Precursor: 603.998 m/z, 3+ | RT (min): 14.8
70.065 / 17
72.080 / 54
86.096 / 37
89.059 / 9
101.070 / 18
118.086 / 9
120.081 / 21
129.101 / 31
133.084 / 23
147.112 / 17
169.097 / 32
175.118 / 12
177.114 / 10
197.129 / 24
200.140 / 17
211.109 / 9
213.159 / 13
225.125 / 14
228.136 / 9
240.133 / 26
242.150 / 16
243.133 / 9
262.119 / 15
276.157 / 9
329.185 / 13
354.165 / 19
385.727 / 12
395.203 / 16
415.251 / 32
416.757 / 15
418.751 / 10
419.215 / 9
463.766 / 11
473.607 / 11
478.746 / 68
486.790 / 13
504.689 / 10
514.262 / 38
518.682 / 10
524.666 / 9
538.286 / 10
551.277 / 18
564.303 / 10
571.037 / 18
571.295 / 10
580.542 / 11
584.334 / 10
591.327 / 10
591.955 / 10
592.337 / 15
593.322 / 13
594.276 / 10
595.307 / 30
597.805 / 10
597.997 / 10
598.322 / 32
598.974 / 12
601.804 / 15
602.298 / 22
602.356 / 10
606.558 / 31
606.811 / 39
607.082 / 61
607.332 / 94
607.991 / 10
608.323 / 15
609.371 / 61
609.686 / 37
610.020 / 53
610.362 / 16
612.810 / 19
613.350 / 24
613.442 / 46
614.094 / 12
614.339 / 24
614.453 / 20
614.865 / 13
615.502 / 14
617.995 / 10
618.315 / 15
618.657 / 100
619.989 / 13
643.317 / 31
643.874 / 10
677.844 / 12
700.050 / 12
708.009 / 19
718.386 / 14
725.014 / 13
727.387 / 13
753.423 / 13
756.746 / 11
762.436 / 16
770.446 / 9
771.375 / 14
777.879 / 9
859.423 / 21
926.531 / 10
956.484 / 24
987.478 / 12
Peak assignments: 70.065 immonium P, 72.080 immonium V, 86.096 immonium L/I, 101.070 immonium Q, 175.118 y1, 197.129 b2-18, 385.727 b7^2+, 463.766 b9^2+, 584.334 b11^2+, 597.997 prec-18^3+, 598.322 prec-17^3+, 643.317 y6, 753.423 b7-17, 770.446 b7, 771.375 y7, 926.531 b9
Best hit: TLKAEVQVGLQPGQGER, probability 90%
Theoretical neutral mass: 1808.9745 Da; Matched intensity: 16%; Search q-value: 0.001; Protein's organism: Equus caballus

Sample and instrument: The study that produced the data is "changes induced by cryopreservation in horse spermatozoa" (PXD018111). The sample was prepared from Equus caballus. Conditions of this sample: material: spermatozoa; method: UHPLC-Q-TOF MS/MS, positive mode. Proteins were digested with trypsin. MS/MS fragmentation: CID.